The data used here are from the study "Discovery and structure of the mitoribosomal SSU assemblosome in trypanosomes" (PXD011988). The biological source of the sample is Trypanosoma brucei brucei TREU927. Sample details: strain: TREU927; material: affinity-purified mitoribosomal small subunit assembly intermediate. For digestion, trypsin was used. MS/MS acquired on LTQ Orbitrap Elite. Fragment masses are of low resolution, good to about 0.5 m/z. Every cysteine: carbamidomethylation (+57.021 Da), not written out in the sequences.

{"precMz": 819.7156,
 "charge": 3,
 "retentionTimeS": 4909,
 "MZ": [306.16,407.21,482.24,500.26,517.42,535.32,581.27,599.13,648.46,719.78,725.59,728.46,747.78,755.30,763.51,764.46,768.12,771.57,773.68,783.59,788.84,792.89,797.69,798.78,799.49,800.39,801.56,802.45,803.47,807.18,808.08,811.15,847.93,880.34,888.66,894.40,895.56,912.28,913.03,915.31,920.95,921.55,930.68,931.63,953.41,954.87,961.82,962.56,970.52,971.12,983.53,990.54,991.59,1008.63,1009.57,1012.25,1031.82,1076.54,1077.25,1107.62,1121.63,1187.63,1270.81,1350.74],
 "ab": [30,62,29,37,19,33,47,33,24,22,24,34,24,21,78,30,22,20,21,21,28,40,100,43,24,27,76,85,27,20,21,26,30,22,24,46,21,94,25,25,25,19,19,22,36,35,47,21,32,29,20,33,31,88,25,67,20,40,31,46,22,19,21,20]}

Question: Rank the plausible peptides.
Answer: ESAETVEAIADAYVNMDLQTMR
Reliability: 99%

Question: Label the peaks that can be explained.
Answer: 306.16 is y2+, 407.21 is y3+, 500.26 is b5-H2O+, 535.32 is y4+, 648.46 is y5+, 725.59 is b14++, 763.51 is y6+, 773.68 is b15-H2O++, 799.49 is b8-H2O+, 894.40 is y7+, 895.56 is y7+ isotope, 920.95 is y16++, 930.68 is b9+, 961.82 is b18++ or y17-H2O++, 970.52 is y17++, 983.53 is b10-H2O+, 1008.63 is y8+, 1009.57 is y8+ isotope, 1076.54 is b20++, 1107.62 is y9+, 1187.63 is b12+, 1270.81 is y10+, 1350.74 is b13+

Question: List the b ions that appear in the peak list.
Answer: b9, b12, b13, b14 and b20.

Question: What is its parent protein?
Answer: Ribosomal protein L7/L12, putative (Tb04.3M17.700, Q584I9), residues 5 to 26.

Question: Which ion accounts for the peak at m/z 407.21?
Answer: Identity of m/z 407.21: y3+ - the last 3 residues (TMR), charge 1+.

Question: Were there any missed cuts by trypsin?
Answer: Missed sites: 0.